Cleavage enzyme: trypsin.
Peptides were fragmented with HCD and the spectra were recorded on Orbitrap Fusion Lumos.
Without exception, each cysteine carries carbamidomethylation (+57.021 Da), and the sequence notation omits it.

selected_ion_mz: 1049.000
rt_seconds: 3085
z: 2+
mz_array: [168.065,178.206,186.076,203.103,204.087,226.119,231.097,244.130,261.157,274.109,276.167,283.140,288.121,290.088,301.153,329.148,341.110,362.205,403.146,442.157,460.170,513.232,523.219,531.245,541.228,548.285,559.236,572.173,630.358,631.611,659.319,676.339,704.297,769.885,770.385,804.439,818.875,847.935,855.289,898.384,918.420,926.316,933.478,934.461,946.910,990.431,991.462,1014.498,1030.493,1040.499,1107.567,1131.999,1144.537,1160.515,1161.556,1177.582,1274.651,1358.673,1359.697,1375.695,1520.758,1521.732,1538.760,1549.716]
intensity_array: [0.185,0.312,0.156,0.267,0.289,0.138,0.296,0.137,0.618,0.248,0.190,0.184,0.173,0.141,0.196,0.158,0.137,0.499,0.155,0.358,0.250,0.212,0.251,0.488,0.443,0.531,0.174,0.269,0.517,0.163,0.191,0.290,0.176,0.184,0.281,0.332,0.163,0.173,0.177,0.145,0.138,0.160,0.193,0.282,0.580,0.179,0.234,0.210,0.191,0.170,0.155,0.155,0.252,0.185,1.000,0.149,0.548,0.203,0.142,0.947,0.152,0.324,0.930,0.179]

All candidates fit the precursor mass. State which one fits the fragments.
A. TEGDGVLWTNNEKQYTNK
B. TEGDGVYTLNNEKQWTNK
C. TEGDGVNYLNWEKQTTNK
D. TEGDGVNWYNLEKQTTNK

Option B: TEGDGVYTLNNEKQWTNK. The b and y ions that match come to 10 for A, 18 for B, 10 for C and 10 for D.

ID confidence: near certain
Fragment annotation:
1161.56,y9
1375.70,y11
1538.76,y12
261.16,y2
1274.65,y10
548.29,y4
362.21,y3
531.25,a6
541.23,b6-H2O
442.16,b5-H2O
804.44,y6
1521.73,y12-NH3
231.10,b2
676.34,y5
770.39,y12^2+ 13C
203.10,a2
1144.54,y9-NH3
460.17,b5
1358.67,y11-NH3
933.48,y7
659.32,y5-NH3
1030.49,y8-NH3
769.89,y12^2+
1549.72,b14
704.30,b7-H2O
559.24,b6
847.94,y14^2+
288.12,b3
1040.50,precursor-NH3^2+
329.15,GDGV internal
403.15,b4
1520.76,y12-H2O
918.42,b9-H2O
244.13,y2-NH3